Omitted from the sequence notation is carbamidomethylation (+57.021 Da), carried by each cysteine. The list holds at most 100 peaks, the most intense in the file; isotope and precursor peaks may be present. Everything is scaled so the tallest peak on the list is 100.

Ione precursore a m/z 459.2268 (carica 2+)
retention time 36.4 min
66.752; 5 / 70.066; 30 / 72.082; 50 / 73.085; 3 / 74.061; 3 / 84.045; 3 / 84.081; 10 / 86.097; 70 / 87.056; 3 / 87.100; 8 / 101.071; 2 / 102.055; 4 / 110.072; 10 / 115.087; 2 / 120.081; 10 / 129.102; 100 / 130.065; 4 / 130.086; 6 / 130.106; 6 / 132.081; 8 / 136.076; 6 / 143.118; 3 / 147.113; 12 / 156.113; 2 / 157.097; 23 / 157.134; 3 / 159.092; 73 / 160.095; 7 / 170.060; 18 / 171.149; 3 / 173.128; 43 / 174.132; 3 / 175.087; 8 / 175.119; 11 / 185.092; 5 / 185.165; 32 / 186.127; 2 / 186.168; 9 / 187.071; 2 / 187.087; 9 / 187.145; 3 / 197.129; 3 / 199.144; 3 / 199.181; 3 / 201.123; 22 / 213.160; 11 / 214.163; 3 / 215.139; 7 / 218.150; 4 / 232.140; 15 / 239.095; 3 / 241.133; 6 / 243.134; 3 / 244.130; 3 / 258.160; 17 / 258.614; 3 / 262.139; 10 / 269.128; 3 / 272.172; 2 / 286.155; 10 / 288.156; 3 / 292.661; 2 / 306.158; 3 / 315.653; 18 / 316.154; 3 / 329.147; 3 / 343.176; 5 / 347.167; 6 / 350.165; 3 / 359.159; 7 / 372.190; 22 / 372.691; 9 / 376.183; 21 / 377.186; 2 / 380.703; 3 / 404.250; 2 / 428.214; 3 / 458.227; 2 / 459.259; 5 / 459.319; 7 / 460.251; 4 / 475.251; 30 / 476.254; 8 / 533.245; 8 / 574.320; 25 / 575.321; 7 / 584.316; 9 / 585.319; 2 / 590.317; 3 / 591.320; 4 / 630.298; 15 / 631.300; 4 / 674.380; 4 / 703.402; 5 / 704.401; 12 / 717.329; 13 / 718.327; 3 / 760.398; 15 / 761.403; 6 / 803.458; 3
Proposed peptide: SLSPWDGR 99%
Mods: none
Monoisotopic mass: 916.4403 Da
Error: -1.3 ppm
Share of listed intensity explained: 34%
Bond coverage: 6 of 7
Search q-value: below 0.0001
Protein's organism: Myxococcus xanthus
Observed mass: 916.439 Da
Stretches of unproven order: S1-L2
Explained peaks:
y1 175.12
y2 232.14
y3 347.17
y4 533.25
y5 630.30
y5++ 315.65
y6 717.33
b2 201.12
b3 288.16
y4-NH3++ 258.61
y6-H2O++ 350.17
a2 173.13
P immonium 70.07
L/I immonium 86.10
W immonium 159.09
L/I immonium M+1 87.10
W immonium M+1 160.10
a2 M+1 174.13
y5++ M+1 316.15
y5 M+1 631.30
y6 M+1 718.33

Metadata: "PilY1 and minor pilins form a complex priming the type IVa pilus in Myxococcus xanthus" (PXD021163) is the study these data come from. Organism(s): Myxococcus xanthus DK 1622. Sample conditions: strain: DK1622 derivative. Proteins were subjected to digestion with trypsin. Tandem mass spectra were obtained on Q Exactive.